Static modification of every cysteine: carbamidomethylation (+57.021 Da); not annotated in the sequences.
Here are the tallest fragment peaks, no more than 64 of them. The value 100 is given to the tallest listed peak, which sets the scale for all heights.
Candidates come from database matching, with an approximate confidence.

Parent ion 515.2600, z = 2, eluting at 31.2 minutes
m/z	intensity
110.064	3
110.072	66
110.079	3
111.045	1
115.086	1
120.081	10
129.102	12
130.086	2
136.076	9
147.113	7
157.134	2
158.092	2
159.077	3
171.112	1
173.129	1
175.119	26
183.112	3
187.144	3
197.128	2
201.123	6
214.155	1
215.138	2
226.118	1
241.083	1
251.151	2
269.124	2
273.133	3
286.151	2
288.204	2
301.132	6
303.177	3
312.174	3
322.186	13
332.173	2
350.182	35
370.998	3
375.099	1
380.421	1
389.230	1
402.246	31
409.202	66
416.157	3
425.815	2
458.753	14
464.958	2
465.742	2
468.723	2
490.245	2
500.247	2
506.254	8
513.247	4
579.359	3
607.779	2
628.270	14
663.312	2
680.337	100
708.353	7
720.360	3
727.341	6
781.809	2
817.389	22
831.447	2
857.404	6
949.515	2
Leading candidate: [+42.0106]-GLHYDVQR (secure, 99%)
Mods: acetylation on the N-terminus
Mass error: +1.5 ppm
Explained intensity: 77%
Cleavages seen: 7 of 7
Organism: Homo sapiens
Neutral mass: 1028.505 Da
Peak assignments: Imm-H (110.072); Imm-Y (136.076); y1-NH3 (158.092); y1 (175.119); int. LH (251.151); int. HY-CO (273.133); y2-NH3 (286.151); int. HY (301.132); y2 (303.177); a3 (322.186); b3-H2O (332.173); b3 (350.182); y3 (402.246); y6++ (409.202); int. HYD (416.157); y7++ (465.742); y4-NH3 (500.247); precursor-H2O++ (506.254); b4 (513.247); b5 (628.270); y5-NH3 (663.312); y5 (680.337); b6 (727.341); y6 (817.389)

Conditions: Taxon: Homo sapiens. Proteolytic enzyme: trypsin. Fragmentation by HCD.